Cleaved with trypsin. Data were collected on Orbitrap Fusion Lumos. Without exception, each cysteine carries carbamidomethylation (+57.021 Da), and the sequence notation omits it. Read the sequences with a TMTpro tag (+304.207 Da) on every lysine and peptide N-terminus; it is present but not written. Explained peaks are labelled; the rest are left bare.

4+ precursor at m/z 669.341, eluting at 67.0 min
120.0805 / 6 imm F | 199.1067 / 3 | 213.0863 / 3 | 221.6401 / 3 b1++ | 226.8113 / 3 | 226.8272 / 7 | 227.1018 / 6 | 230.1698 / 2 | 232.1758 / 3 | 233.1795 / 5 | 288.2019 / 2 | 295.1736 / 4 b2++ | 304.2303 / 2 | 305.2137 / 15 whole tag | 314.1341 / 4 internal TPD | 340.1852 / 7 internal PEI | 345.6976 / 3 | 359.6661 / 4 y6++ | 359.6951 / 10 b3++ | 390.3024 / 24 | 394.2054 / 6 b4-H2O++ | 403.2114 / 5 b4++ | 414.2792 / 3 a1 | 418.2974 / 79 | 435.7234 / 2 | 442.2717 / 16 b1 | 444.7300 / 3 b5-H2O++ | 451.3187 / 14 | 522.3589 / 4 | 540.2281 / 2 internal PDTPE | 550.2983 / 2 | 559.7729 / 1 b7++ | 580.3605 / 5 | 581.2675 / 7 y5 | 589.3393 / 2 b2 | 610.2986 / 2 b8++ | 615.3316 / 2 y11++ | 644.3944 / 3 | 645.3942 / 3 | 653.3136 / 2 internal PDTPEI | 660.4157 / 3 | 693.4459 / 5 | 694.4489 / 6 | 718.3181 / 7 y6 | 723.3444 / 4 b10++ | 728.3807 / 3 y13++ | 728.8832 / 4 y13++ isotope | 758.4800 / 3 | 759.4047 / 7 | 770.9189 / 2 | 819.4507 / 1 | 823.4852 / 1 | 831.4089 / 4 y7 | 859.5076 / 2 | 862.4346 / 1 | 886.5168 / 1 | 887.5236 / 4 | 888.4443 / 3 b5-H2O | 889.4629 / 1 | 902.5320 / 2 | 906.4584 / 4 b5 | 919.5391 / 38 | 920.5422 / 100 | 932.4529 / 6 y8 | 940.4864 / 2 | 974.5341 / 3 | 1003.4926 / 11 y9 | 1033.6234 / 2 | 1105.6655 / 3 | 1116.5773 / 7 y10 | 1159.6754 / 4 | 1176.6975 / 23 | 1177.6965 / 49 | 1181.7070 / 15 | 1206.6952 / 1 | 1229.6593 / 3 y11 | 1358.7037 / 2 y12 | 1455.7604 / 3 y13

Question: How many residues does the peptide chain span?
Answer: 21 residues.

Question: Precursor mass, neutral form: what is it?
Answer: Neutral mass = 4 × (m/z − 1.00728) = 2673.335 Da.

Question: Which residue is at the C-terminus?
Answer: Arginine, symbol R.

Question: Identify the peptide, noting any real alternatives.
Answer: HFESTPDTPEIIATIHGEGYR [very high]